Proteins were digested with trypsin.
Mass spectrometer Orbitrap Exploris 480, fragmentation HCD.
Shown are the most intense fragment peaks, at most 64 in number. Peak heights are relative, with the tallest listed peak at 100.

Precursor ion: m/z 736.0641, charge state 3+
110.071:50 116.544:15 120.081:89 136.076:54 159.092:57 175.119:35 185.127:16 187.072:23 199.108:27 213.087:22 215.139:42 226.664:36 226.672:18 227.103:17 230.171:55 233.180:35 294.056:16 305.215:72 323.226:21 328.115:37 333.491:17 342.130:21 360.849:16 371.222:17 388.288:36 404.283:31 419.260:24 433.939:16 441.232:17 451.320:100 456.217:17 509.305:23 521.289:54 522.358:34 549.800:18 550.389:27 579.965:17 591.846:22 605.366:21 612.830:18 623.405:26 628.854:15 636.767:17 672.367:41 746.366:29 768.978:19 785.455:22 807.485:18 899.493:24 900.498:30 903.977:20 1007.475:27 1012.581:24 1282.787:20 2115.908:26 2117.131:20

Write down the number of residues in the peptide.
Number of residues: 14.

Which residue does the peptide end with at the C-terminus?
K (lysine).

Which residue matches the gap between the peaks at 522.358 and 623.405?
They sit 101.047 apart, and that matches threonine (T) (residue mass 101.048).

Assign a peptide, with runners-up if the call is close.
(tmtpro)-GFYINLPEDTETAK(tmtpro)
Confidence in the match: 0.99

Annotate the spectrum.
  120.081 immonium F
  136.076 immonium Y
  305.215 tag ion
  342.130 internal PED
  451.320 y1
  509.305 b2
  522.358 y2
  623.405 y3
  672.367 b3
  785.455 b4
  899.493 b5
  1012.581 b6

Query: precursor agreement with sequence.
Using the theoretical m/z of 736.0678, one obtains an error of -5.0 ppm.

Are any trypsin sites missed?
None.

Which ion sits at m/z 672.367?
The identity of the m/z 672.367 peak is b3: the first 3 residues (GFY), charge 1+.

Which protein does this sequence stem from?
Set1/Ash2 histone methyltransferase complex subunit ASH2 (ASH2L, Q9UBL3), residues 487 to 500.